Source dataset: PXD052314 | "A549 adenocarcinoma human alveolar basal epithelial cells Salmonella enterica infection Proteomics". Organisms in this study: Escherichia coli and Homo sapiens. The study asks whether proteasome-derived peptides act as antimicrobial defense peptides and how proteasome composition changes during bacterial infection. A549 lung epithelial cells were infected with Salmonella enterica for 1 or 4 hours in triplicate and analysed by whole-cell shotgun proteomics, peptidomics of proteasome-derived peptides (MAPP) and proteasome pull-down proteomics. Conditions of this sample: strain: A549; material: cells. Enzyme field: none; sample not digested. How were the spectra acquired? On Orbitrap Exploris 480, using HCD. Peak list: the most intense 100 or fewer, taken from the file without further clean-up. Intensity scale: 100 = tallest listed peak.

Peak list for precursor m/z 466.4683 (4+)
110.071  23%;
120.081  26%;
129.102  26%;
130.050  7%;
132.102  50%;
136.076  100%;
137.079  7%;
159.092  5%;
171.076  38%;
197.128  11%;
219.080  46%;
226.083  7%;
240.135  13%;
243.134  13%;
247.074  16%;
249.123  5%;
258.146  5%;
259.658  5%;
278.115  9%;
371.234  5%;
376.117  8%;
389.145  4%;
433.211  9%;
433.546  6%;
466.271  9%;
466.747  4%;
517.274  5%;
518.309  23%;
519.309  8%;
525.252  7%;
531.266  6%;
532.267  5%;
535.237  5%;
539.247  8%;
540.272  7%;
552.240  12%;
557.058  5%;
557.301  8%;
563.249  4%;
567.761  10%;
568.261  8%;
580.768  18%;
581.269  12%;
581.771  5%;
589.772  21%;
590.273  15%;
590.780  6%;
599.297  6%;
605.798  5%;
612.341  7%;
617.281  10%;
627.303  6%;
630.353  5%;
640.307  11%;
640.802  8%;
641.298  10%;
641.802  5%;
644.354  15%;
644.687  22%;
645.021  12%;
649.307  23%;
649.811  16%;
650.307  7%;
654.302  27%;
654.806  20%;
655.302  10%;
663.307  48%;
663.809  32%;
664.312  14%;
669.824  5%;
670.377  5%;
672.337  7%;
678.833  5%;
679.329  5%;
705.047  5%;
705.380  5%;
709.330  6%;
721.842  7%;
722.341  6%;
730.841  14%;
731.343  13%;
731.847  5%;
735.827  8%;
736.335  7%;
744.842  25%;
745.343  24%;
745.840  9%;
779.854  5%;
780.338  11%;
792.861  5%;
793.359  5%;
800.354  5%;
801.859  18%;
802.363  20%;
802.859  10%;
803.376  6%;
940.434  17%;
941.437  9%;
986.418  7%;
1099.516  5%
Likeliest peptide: DMEKIWHHTFYNEL (very high, 99%)
Formula: C86H119N21O24S | Theoretical neutral mass: 1861.8458 Da | Explained intensity: 57% | Bonds covered: 9 of 13 | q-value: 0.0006 | Residues the ladder does not order: D1-M2, K4-H7
Peaks accounted for: H immonium 110.071; F immonium 120.081; y1 132.102; Y immonium 136.076; Y immonium isotope 137.079; W immonium 159.092; a2 219.080; EK-H2O internal 240.135; y2-H2O 243.134; b2 247.074; TF internal 249.123; EK internal 258.146; YN internal 278.115; b3 376.117; b8++ 539.247; b9-H2O++ 580.768; b9-H2O++ isotope 581.269; b9-H2O++ 2nd isotope 581.771; b9++ 589.772; b9++ isotope 590.273; b9++ 2nd isotope 590.780; b10-H2O++ 654.302; b10-H2O++ isotope 654.806; b10-H2O++ 2nd isotope 655.302; b10++ 663.307; b10++ isotope 663.809; b10++ 2nd isotope 664.312; b11-H2O++ 735.827; b11++ 744.842; b11++ isotope 745.343; b11++ 2nd isotope 745.840; b12-H2O++ 792.861; b12-H2O++ isotope 793.359; b12++ 801.859; b12++ isotope 802.363; b12++ 2nd isotope 802.859; b7 940.434; b7 isotope 941.437